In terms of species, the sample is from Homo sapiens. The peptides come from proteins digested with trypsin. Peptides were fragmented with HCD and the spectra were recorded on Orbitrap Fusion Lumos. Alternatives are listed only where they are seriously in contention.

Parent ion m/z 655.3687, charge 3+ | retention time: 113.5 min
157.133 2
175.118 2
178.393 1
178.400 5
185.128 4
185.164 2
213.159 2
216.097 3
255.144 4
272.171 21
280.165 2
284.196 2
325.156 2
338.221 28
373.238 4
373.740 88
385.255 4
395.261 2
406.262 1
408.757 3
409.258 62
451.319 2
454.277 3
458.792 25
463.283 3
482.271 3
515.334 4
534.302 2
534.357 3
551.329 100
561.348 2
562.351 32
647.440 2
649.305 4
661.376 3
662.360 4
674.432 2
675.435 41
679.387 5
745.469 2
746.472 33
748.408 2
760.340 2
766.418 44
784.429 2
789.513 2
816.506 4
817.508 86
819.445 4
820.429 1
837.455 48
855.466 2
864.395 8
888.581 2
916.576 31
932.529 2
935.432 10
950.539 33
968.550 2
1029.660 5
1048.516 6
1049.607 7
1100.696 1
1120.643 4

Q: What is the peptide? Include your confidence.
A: (+304.21)-TGVLAAVLASQPS(+79.97)IPR
Probability: 0.99

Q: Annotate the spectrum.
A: 157.133 (internal-LA-CO) | 175.118 (y1) | 185.128 (internal-LA) | 185.164 (internal-VL-CO) | 213.159 (internal-VL) | 216.097 (internal-SQ) | 255.144 (y2-NH3) | 272.171 (y2) | 284.196 (internal-VLA) | 325.156 (y5^2) | 385.255 (y3) | 406.262 (b1) | 454.277 (y4-H3PO4) | 463.283 (b2) | 534.357 (a3) | 551.329 (y5-H3PO4) | 562.351 (b3) | 647.440 (a4) | 649.305 (y5) | 675.435 (b4) | 679.387 (y6-H3PO4) | 746.472 (b5) | 760.340 (y6-NH3) | 766.418 (y7-H3PO4) | 789.513 (a6) | 817.508 (b6) | 837.455 (y8-H3PO4) | 864.395 (y7) | 888.581 (a7) | 916.576 (b7) | 935.432 (y8) | 950.539 (y9-H3PO4) | 1029.660 (b8) | 1048.516 (y9) | 1049.607 (y10-H3PO4) | 1100.696 (b9) | 1120.643 (y11-H3PO4)